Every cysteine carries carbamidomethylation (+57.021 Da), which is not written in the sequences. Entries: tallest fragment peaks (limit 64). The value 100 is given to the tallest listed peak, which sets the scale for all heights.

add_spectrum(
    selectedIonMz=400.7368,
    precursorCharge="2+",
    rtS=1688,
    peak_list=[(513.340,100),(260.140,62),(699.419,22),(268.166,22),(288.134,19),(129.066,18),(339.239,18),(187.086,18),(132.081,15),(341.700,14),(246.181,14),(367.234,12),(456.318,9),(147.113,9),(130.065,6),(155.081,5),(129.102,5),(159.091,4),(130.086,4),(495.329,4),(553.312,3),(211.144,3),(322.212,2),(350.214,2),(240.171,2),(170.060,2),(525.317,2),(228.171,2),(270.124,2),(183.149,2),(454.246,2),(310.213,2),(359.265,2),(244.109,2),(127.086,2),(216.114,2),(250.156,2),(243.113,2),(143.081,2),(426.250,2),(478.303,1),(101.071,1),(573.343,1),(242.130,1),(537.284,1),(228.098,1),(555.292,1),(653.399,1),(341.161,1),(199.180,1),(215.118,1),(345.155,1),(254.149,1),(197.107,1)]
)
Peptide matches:
1. TWGPLVK: 99%
Mods: none | Formula: C39H61N9O9 | Theoretical neutral mass: 799.4592 Da | Precursor mass error: -0.2 ppm | Explained intensity: 75% | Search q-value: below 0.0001 | Source protein: Bacterial extracellular solute-binding protein (FEAC_02050, A0A0D8FX36) | Organism: Ferrimicrobium acidiphilum | Residues the ladder does not order: none
Fragment annotation: 147.113 [y1], 246.181 [y2], 359.265 [y3], 456.318 [y4], 513.340 [y5], 699.419 [y6], 350.214 [y6++], 288.134 [b2], 345.155 [b3], 555.292 [b5], 129.102 [y1-H2O], 130.086 [y1-NH3], 228.171 [y2-H2O], 341.700 [y6-NH3++], 270.124 [b2-H2O], 537.284 [b5-H2O], 260.140 [a2], 127.086 [int(GP-CO)], 155.081 [int(GP)], 183.149 [int(PL-CO)], 211.144 [int(PL)], 216.114 [int(WG-CO)], 244.109 [int(WG)], 268.166 [int(GPL)], 310.213 [int(PLV)], 341.161 [int(WGP)], 367.234 [int(GPLV)], 454.246 [int(WGPL)], 159.091 [imm(W)]

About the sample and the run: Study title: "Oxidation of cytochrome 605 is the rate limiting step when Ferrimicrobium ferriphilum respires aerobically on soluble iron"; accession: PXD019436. Organism of origin: Ferrimicrobium acidiphilum DSM 19497. The study asks which respiratory proteins let the acidophilic actinobacterium Ferrimicrobium acidiphilum oxidise extracellular ferrous iron, combining in situ absorbance kinetics on intact cells with genomic and proteomic analysis. For the proteome, a single cell pellet was digested and fractionated offline into 12 fractions, each analysed by LC-MS/MS. Digestion of the proteins employed trypsin. The spectra come from Orbitrap Fusion, and fragmentation was by HCD.